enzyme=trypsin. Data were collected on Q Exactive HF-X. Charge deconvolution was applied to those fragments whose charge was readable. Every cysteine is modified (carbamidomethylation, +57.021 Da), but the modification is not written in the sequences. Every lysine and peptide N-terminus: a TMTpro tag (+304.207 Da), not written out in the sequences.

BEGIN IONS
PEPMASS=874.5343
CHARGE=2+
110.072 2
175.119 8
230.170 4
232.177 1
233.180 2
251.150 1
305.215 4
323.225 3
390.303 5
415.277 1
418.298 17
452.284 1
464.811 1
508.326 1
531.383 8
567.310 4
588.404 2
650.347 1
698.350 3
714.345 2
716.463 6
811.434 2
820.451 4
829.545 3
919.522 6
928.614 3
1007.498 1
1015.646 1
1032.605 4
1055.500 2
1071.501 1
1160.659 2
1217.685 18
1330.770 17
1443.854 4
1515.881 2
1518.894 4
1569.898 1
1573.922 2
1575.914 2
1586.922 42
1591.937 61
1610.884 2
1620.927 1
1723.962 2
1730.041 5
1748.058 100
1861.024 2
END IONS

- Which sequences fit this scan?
  LIGQIVSSVTASLR, probability 0.99

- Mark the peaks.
  1748.058,precursor
1217.685,y12
418.298,b1
1330.770,y13
175.119,y1
531.383,b2
919.522,y9
716.463,b4
390.303,a1
820.451,y8
305.215,whole tag
1032.605,y10
829.545,b5
928.614,b6
588.404,b3
1160.659,y11
1015.646,b7

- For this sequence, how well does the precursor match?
  The error is +0.7 ppm, given a calculated m/z of 874.5337.

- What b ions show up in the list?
  b1, b2, b3, b4, b5, b6 and b7.

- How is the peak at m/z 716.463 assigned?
  The peak at m/z 716.463 is the ion b4, which here means the first 4 residues (LIGQ), charge 1+.